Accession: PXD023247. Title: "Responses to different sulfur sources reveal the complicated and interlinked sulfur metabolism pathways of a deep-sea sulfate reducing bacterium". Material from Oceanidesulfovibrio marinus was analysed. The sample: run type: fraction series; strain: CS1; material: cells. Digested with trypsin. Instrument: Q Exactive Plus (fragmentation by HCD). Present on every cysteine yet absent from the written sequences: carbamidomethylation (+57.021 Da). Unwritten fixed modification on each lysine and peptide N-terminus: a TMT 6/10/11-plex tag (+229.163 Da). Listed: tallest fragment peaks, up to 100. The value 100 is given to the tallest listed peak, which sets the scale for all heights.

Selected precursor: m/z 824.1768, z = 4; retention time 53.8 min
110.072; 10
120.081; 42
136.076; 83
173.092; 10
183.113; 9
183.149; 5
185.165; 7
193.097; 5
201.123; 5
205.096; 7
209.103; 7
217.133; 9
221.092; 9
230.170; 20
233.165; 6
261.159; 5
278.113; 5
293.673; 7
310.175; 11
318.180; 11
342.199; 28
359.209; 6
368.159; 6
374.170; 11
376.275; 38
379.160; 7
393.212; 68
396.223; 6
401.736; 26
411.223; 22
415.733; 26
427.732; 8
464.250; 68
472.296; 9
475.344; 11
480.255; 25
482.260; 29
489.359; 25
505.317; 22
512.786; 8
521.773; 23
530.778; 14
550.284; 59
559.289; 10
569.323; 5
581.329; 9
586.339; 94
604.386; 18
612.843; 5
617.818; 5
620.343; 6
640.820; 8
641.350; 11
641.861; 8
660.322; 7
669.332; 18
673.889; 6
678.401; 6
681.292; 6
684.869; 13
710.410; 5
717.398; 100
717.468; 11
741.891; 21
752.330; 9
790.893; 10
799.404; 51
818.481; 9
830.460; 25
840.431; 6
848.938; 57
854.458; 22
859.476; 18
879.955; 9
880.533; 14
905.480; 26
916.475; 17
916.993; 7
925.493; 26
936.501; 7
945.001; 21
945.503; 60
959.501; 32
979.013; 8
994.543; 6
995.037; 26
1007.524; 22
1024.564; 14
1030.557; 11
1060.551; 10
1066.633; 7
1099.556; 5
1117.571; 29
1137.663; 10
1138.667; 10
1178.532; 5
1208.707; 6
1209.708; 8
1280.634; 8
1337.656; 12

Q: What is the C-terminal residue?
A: Lysine, K.

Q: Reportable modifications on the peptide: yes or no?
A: None.

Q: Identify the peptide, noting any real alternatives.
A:
  EINPFETGYGFLVDNSGSIVAHPDEK: high

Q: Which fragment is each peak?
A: {"y1+": 376.275, "y2+": 505.317, "y3+": 620.343, "y4+": 717.398, "y5+": 854.458, "y5++": 427.732, "y6+": 925.493, "y7+": 1024.564, "y7++": 512.786, "y8++": 569.323, "y9++": 612.843, "y10++": 641.350, "y11++": 684.869, "y12++": 741.891, "y13++": 799.404, "y14++": 848.938, "y15++": 905.480, "y16++": 979.013, "y17++": 1007.524, "b1+": 359.209, "b2+": 472.296, "b3+": 586.339, "b5+": 830.460, "b6+": 959.501, "b7+": 1060.551, "b8+": 1117.571, "b9+": 1280.634, "b10+": 1337.656, "y13-NH3++": 790.893, "y14-NH3++": 840.431, "b8-H2O+": 1099.556, "internal-SI-H2O": 183.113, "internal-GY-CO": 193.097, "internal-SI": 201.123, "internal-GF": 205.096, "internal-AH": 209.103, "internal-GY": 221.092, "internal-FL-CO": 233.165, "internal-FL": 261.159, "internal-GYG": 278.113, "internal-GFL": 318.180, "internal-YGF": 368.159, "internal-PFE": 374.170, "internal-TGYG": 379.160, "H immonium": 110.072, "F immonium": 120.081, "Y immonium": 136.076, "intact tag": 230.170}

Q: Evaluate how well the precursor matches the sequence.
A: Against the calculated m/z of 824.1737, the error is +3.7 ppm.